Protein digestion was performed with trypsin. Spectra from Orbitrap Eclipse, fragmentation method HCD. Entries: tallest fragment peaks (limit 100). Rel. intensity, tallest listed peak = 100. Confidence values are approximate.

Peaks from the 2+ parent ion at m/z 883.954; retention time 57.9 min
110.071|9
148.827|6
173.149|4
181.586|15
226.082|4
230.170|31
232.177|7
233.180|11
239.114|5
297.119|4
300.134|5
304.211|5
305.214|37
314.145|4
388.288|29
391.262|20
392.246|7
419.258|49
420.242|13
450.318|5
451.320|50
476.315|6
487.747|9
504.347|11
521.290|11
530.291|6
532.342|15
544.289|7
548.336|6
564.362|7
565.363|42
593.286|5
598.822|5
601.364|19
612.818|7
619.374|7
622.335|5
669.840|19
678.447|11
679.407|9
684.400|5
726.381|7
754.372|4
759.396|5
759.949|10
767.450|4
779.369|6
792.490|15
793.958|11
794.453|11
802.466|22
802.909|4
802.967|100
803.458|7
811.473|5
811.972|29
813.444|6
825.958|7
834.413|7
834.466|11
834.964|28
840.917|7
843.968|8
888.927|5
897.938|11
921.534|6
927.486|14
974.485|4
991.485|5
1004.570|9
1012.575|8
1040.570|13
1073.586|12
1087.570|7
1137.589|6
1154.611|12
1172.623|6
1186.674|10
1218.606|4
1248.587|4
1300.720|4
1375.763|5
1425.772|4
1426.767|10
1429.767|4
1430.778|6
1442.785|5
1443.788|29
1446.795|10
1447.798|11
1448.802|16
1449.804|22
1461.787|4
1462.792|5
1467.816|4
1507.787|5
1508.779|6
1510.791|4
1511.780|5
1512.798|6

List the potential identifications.
[+304.2071]-NIS[+79.9663]M[+15.9949]ENINK[+304.2071] [very strong, 99%]

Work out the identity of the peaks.
451.320 [y1], 419.258 [b1], 565.363 [y2], 305.214 [intact tag], 834.964 [prec-H3PO4++], 391.262 [a1], 601.364 [b3-H3PO4], 532.342 [b2], 792.490 [y4], 678.447 [y3], 504.347 [a2], 1004.570 [y6-CH4SO], 921.534 [y5], 548.336 [y2-NH3], 1137.589 [y7-H3PO4], 991.485 [b6-H3PO4], 1218.606 [b8-H3PO4]

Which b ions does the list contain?
b1 and b2.

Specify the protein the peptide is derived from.
Uncharacterized protein (PF3D7_1134300, Q8II21), residues 1811 to 1819.